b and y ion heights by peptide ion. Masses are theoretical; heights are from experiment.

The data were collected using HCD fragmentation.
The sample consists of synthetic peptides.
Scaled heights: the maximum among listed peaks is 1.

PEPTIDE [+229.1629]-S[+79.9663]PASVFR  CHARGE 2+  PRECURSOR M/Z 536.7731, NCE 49
{175.1190, 1.00} = y1;
{322.1874, 0.10} = y2;
{397.1686, 0.20} = b1;
{421.2558, 0.07} = y3;
{508.2878, 0.13} = y4;
{565.2584, 0.04} = b3;
{579.3250, 0.14} = y5;
{676.3777, 0.25} = y6

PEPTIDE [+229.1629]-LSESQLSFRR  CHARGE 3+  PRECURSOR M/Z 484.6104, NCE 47
{166.1137, 0.01} = y2++;
{175.1190, 1.00} = y1;
{239.6479, 0.03} = y3++;
{283.1639, 0.03} = y4++;
{331.2201, 0.02} = y2;
{339.7059, 0.02} = y5++;
{343.2543, 0.58} = b1;
{403.7352, 0.01} = y6++;
{430.2863, 0.58} = b2;
{447.2512, 0.06} = y7++;
{478.2885, 0.02} = y3;
{511.7725, 0.01} = y8++;
{555.2885, 0.03} = y9++;
{559.3289, 0.57} = b3;
{565.3205, 0.06} = y4;
{646.3609, 0.19} = b4;
{678.4045, 0.02} = y5;
{774.4195, 0.07} = b5

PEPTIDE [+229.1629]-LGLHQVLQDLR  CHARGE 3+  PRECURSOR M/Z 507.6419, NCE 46
{175.1190, 0.46} = y1;
{288.2030, 1.00} = y2;
{325.7130, 0.13} = b4++;
{343.2543, 0.28} = b1;
{389.7423, 0.14} = b5++;
{400.2757, 0.96} = b2;
{403.2299, 0.05} = y3;
{513.3598, 0.97} = b3;
{531.2885, 0.06} = y4;
{644.3726, 0.15} = y5;
{650.4187, 0.20} = b4;
{743.4410, 0.11} = y6;
{778.4773, 0.01} = b5;
{871.4996, 0.04} = y7

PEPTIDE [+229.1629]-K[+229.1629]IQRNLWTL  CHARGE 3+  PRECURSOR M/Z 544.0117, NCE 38
{132.1019, 0.61} = y1;
{233.1496, 1.00} = y2;
{294.2177, 0.30} = b1++;
{350.7597, 0.13} = b2++;
{414.7890, 0.22} = b3++;
{492.8396, 0.22} = b4++;
{549.8610, 0.52} = b5++;
{587.4281, 0.09} = b1;
{606.4031, 0.96} = b6++;
{699.4427, 0.65} = b7++;
{749.9666, 0.17} = b8++;
{802.4570, 0.04} = y6;
{930.5156, 0.22} = y7;
{1043.5996, 0.13} = y8

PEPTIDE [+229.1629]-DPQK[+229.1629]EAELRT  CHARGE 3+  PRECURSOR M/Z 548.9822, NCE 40
{120.0655, 0.02} = y1;
{276.1666, 0.03} = y2;
{345.1971, 1.00} = b1;
{389.2507, 0.39} = y3;
{442.2499, 0.01} = b2;
{464.2868, 0.16} = b4++;
{518.2933, 0.02} = y4;
{528.8081, 0.27} = b5++;
{538.3191, 0.03} = y7++;
{564.3267, 0.25} = b6++;
{570.3085, 0.04} = b3;
{589.3304, 0.09} = y5;
{602.3484, 0.02} = y8++;
{628.8480, 0.56} = b7++;
{650.8748, 0.73} = y9++;
{685.3900, 0.10} = b8++;
{718.3730, 0.03} = y6

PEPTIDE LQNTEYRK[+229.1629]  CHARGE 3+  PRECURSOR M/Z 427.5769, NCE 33
{242.1499, 0.06} = b2;
{266.6920, 0.01} = y2++;
{348.2237, 0.17} = y3++;
{376.2757, 0.05} = y1;
{412.7450, 0.04} = y4++;
{463.2689, 0.09} = y5++;
{520.2903, 1.00} = y6++;
{584.3196, 0.61} = y7++

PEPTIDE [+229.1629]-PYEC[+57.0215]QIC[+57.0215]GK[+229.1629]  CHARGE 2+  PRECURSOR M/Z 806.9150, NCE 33
{376.2757, 0.40} = y1;
{433.2972, 0.56} = y2;
{490.2863, 0.46} = b2;
{593.3278, 1.00} = y3;
{619.3289, 0.74} = b3;
{706.4119, 0.40} = y4;
{779.3596, 0.35} = b4;
{834.4705, 0.18} = y5;
{907.4181, 0.50} = b5;
{994.5012, 0.50} = y6;
{1020.5022, 0.41} = b6;
{1123.5437, 0.27} = y7;
{1180.5328, 0.14} = b7;
{1286.6071, 0.11} = y8

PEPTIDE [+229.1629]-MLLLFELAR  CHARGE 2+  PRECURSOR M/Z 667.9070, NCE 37
{175.1190, 1.00} = y1;
{246.1561, 0.09} = y2;
{359.2401, 0.39} = y3;
{361.2107, 0.56} = b1;
{474.2948, 0.50} = b2;
{488.2827, 0.08} = y4;
{587.3788, 0.67} = b3;
{635.3511, 0.17} = y5;
{700.4629, 0.88} = b4;
{748.4352, 0.31} = y6;
{847.5313, 0.40} = b5;
{861.5193, 0.32} = y7;
{974.6033, 0.50} = y8;
{976.5739, 0.85} = b6;
{1089.6580, 0.12} = b7;
{1160.6951, 0.13} = b8

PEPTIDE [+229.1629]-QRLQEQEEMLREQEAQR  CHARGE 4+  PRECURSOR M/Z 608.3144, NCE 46
{175.1190, 1.00} = y1;
{257.6686, 0.18} = b2++;
{303.1775, 0.10} = y2;
{314.2106, 0.03} = b3++;
{358.2288, 0.32} = b1;
{374.2146, 0.39} = y3;
{378.2399, 0.11} = b4++;
{442.7612, 0.21} = b5++;
{458.7334, 0.04} = y7++;
{503.2572, 0.17} = y4;
{506.7905, 0.29} = b6++;
{514.3299, 0.03} = b2;
{515.2755, 0.05} = y8++;
{557.6331, 0.02} = b11+++;
{571.3118, 0.45} = b7++;
{580.7957, 0.09} = y9++;
{600.6472, 0.02} = b12+++;
{627.4139, 0.09} = b3;
{631.3158, 0.25} = y5;
{635.8331, 0.60} = b8++;
{643.3334, 0.01} = b13+++;
{645.3170, 0.09} = y10++;
{686.3476, 0.03} = b14+++;
{701.3533, 0.18} = b9++;
{709.8383, 0.06} = y11++;
{752.7128, 0.01} = b16+++;
{755.4725, 0.02} = b4;
{757.8954, 0.04} = b10++;
{760.3584, 0.30} = y6;
{773.8676, 0.04} = y12++;
{838.3889, 0.04} = y13++;
{902.4182, 0.02} = y14++;
{958.9601, 0.01} = y15++;
{1029.0178, 0.02} = b14++;
{1141.6163, 0.03} = b7;
{1270.6589, 0.04} = b8

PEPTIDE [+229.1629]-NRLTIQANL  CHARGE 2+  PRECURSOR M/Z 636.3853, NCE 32
{132.1019, 0.03} = y1;
{246.1448, 0.19} = y2;
{317.1819, 0.05} = y3;
{344.2131, 0.03} = b1;
{357.7266, 0.07} = b4++;
{414.2687, 0.08} = b5++;
{445.2405, 0.04} = y4;
{478.2979, 0.66} = b6++;
{500.3142, 0.16} = b2;
{513.8165, 0.43} = b7++;
{558.3246, 0.02} = y5;
{570.8380, 1.00} = b8++;
{714.4460, 0.04} = b4;
{827.5300, 0.08} = b5;
{955.5886, 0.11} = b6;
{1026.6257, 0.09} = b7;
{1140.6687, 0.02} = b8

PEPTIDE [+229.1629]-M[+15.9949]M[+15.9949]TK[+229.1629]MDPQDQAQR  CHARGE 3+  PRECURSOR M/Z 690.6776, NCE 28
{175.1190, 0.08} = y1;
{303.1775, 0.01} = y2;
{421.7094, 0.01} = y7++;
{502.2732, 0.25} = y4;
{614.8107, 0.28} = b6++;
{617.3002, 0.02} = y5;
{663.3370, 0.04} = b7++;
{723.3721, 0.09} = y10++;
{727.3663, 0.01} = b8++;
{745.3588, 0.01} = y6;
{773.8959, 0.03} = y11++;
{784.8798, 0.06} = b9++;
{842.4115, 1.00} = y7;
{847.4136, 0.01} = y12++;
{848.9091, 0.01} = b10++;
{884.4276, 0.05} = b11++;
{948.4569, 0.02} = b12++;
{957.4385, 0.05} = y8;
{1088.4789, 0.01} = y9

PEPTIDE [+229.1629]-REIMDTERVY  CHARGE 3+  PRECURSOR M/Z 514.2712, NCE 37
{182.0812, 0.17} = y1;
{193.6393, 0.15} = b1++;
{258.1606, 0.27} = b2++;
{281.1496, 0.04} = y2;
{314.7026, 0.07} = b3++;
{380.2229, 0.08} = b4++;
{386.2713, 0.02} = b1;
{437.2507, 0.21} = y3;
{437.7363, 1.00} = b5++;
{488.2602, 0.22} = b6++;
{515.3139, 0.05} = b2;
{552.7815, 0.36} = b7++;
{566.2933, 0.16} = y4;
{628.3979, 0.04} = b3;
{630.8320, 0.02} = b8++;
{667.3409, 0.81} = y5;
{759.4385, 0.04} = b4;
{782.3679, 0.62} = y6;
{874.4654, 0.09} = b5;
{913.4084, 0.30} = y7;
{1026.4924, 0.13} = y8;
{1104.5557, 0.04} = b7;
{1155.5350, 0.06} = y9

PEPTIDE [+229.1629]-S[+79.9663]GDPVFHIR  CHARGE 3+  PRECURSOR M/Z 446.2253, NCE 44
{175.1190, 0.59} = y1;
{213.1346, 0.18} = y3++;
{286.6688, 0.03} = y4++;
{288.2030, 0.35} = y2;
{397.1686, 0.09} = b1;
{425.2619, 0.39} = y3;
{454.1900, 0.05} = b2;
{569.2170, 1.00} = b3;
{572.3303, 0.69} = y4;
{666.2697, 0.05} = b4;
{671.3987, 0.14} = y5;
{765.3381, 0.01} = b5;
{768.4515, 0.03} = y6